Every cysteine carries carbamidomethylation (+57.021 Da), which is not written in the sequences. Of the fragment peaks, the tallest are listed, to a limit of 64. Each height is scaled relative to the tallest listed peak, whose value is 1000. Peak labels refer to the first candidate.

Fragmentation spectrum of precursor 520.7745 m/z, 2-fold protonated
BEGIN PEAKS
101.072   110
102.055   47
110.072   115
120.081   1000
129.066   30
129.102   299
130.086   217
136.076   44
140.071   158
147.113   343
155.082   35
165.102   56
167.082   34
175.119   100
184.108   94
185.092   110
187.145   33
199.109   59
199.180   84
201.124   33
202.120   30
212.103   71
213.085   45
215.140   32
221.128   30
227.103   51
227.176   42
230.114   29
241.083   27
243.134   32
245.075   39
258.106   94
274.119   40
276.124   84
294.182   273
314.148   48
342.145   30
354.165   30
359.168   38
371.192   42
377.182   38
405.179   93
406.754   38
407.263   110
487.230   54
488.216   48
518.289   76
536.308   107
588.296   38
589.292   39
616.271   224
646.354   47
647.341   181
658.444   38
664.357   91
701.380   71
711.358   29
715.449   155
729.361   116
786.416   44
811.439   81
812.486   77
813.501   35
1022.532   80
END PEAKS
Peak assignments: a1 = 101.072; immonium E = 102.055; immonium F = 120.081; y1-H2O = 129.102; y1-NH3 = 130.086; y1 = 147.113; a2 = 202.120; b2-H2O = 212.103; b2-NH3 = 213.085; int(EL-CO) = 215.140; b2 = 230.114; int(EL) = 243.134; y2 = 294.182; b3-H2O = 359.168; int(QEL) = 371.192; b3 = 377.182; int(FQE) = 405.179; y3 = 407.263; b4-H2O = 487.230; b4-NH3 = 488.216; y4 = 536.308; b5-H2O = 616.271; y5-H2O = 646.354; y5-NH3 = 647.341; b6-H2O = 729.361; y6 = 811.439
Suggested sequence: QTFQELFK (prob. 99%)
Formula: C49H73N11O14; Intensity explained: 62%; Backbone bonds with an ion: 6 of 7; Neutral mass: 1039.534 Da

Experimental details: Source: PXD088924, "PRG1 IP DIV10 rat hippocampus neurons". Organism: Rattus norvegicus. Recorded for this sample: material: primary hippocampal neurons, immunoprecipitate; time: 10 days in vitro. For digestion, trypsin was used. Acquired on Q Exactive HF-X. These are deconvoluted peaks, so an ion of higher charge, the precursor included, can appear at its 1+ m/z.